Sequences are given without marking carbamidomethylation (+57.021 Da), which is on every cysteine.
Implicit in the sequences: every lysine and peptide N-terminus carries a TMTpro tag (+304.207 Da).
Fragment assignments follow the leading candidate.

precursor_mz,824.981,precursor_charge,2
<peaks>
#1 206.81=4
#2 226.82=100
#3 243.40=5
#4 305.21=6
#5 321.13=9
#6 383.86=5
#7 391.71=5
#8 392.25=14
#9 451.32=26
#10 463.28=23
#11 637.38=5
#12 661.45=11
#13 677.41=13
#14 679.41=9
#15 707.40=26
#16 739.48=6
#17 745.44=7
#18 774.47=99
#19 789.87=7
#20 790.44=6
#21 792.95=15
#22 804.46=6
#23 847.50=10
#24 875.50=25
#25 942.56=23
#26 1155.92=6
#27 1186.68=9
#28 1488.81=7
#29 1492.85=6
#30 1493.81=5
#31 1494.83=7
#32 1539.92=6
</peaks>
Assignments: 451.32 (y1+ +K) | 677.41 (y3+ +PE) | 774.47 (y4+ +P) | 942.56 (y6+ +PA) | 1186.68 (y8+ +PF) | 392.25 (b1+ +S) | 463.28 (b2+ +A) | 707.40 (b4+ +PF) | 804.46 (b5+ +P) | 875.50 (b6+ +A) | 679.41 (a4+) | 847.50 (a6+) | 305.21 (cleaved tag)
Best candidate: SAPFPAPPEK - 99%
Mods: only the fixed ones; Matched intensity: 57%; Bonds covered: 7 of 9; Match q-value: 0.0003; Taxon: Bdellovibrio bacteriovorus; Neutral mass: 1647.947 Da

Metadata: Sample source (organism): Bdellovibrio bacteriovorus HD100. Sample conditions: strain: HD100 and K-12 MG1655; material: cell pellet; genotype: wild type; medium: Ca/HEPES buffer. enzyme=trypsin. Note that the instrument was Orbitrap Fusion Lumos.